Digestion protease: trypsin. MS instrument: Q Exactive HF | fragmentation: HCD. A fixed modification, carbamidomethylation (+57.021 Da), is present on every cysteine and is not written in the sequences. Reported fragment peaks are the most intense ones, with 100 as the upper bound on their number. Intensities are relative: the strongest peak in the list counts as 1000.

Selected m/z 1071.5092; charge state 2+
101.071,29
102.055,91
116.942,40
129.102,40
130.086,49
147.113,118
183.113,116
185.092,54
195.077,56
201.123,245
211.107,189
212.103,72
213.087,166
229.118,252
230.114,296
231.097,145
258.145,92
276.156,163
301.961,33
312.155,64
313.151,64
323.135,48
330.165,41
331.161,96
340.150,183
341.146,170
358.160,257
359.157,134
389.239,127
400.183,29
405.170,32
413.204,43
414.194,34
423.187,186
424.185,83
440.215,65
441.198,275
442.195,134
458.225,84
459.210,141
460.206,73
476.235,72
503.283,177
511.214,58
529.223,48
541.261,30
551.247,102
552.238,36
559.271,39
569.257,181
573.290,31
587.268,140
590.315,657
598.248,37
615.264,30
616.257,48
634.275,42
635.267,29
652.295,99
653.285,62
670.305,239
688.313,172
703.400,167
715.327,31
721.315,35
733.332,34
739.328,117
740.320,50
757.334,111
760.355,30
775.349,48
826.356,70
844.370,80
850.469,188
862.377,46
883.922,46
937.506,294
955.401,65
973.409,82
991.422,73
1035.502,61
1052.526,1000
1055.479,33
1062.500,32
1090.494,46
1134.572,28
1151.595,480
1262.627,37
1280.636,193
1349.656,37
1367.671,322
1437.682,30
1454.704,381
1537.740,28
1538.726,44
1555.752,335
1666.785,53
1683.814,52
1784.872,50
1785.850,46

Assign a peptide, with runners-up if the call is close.
EVETQTSSEVN[Deamidated]SFISNLEK (confidence 99%)

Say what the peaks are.
y1 = 147.113, y2 = 276.156, y3 = 389.239, y4 = 503.283, y5 = 590.315, y6 = 703.400, y7 = 850.469, y8 = 937.506, y9 = 1052.526, y10 = 1151.595, y11 = 1280.636, y12 = 1367.671, y13 = 1454.704, y14 = 1555.752, y15 = 1683.814, y16 = 1784.872, b2 = 229.118, b3 = 358.160, b4 = 459.210, b5 = 587.268, b6 = 688.313, b7 = 775.349, b8 = 862.377, b9 = 991.422, b10 = 1090.494, y1-H2O = 129.102, y1-NH3 = 130.086, y2-H2O = 258.145, y5-NH3 = 573.290, y9-NH3 = 1035.502, y10-NH3 = 1134.572, y11-H2O = 1262.627, y12-H2O = 1349.656, y13-NH3 = 1437.682, y14-H2O = 1537.740, y14-NH3 = 1538.726, y15-NH3 = 1666.785, y16-H2O++ = 883.922, b2-H2O = 211.107, b3-H2O = 340.150, b4-H2O = 441.198, b5-H2O = 569.257, b6-H2O = 670.305, b7-H2O = 757.334, b8-H2O = 844.370, b9-H2O = 973.409, a1 = 102.055, a2 = 201.123, a3 = 330.165, a5 = 559.271, precursor-H2O++ = 1062.500, int TQ-H2O = 212.103, int ET-H2O = 213.087, int TQ = 230.114, int ET = 231.097, int TQT-H2O = 313.151, int TQT = 331.161, int ETQ-H2O = 341.146, int ETQ = 359.157, int VETQ = 458.225, int ETQT = 460.206, Q immonium = 101.071

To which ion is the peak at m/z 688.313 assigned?
Identity of m/z 688.313: b6 - the first 6 residues (EVETQT), charge 1+.